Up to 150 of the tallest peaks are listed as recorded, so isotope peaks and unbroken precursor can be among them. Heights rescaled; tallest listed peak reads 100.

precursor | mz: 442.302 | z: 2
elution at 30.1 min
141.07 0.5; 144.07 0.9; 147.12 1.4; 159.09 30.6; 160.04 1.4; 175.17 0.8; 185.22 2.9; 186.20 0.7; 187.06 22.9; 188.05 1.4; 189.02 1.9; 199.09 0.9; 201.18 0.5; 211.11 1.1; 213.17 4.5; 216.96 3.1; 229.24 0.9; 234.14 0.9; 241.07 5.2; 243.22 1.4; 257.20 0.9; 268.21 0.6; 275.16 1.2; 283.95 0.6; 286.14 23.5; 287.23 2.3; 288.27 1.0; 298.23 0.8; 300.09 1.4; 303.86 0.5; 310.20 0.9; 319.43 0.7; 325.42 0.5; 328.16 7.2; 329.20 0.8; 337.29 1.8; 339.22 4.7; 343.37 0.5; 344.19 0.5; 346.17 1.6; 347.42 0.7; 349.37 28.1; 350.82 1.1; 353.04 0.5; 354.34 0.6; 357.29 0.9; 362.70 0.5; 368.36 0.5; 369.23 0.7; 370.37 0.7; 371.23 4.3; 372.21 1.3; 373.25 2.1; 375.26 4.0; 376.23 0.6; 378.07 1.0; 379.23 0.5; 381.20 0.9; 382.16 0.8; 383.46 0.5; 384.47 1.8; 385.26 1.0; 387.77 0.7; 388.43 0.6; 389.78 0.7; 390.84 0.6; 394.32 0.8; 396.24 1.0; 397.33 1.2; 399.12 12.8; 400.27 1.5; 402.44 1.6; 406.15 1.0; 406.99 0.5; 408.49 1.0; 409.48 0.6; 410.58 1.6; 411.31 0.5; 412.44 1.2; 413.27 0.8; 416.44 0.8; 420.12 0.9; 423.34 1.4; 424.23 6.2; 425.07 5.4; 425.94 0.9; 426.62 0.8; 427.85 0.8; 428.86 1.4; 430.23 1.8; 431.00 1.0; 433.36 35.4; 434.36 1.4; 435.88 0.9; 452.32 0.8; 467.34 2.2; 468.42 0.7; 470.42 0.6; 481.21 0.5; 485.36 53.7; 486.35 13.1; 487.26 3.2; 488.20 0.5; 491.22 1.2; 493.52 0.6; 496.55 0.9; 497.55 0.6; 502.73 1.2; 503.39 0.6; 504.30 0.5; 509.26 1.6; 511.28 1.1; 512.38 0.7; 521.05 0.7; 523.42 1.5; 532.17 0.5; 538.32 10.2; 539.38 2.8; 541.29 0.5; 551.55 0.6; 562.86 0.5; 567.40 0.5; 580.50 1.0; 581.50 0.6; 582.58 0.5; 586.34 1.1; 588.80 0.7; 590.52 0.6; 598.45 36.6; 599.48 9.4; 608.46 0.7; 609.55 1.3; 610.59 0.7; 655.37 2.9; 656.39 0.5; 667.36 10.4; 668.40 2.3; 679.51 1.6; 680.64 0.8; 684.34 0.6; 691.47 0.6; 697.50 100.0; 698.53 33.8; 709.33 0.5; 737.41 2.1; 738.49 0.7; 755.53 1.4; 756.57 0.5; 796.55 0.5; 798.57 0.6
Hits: {"SVVIPIKK": "secure"}
Explained intensity: 69% | Bond coverage: 4 of 7 | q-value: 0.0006 | Observed mass: 882.589 Da
Marked peaks:
y4	485.36
y5	598.45
y6	697.50
y6^2+	349.37
b2	187.06
b3	286.14
b7	737.41
y4-H2O	467.34
a2	159.09
b4 or y7^2+	399.12
parent-H2O^2+	433.36
y4-H2O isotope	468.42
y4 isotope	486.35
y5 isotope	599.48
y6 isotope	698.53
b7 isotope	738.49

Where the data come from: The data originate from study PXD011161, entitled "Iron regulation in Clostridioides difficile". This sample is of Clostridioides difficile 050-P50-2011 origin. The study examines how Clostridioides difficile adapts to iron limitation and what role the ferric uptake regulator Fur plays, using transcriptomics, proteomics and metabolomics. Wild type and a fur mutant were grown in minimal medium with low (0.2 µM) or high (15 µM) iron and harvested in exponential phase. The protein sample was treated with trypsin for digestion. Spectra were acquired by CID fragmentation; the instrument was LTQ Orbitrap Elite. Expect fragment mass errors of up to 0.5 m/z.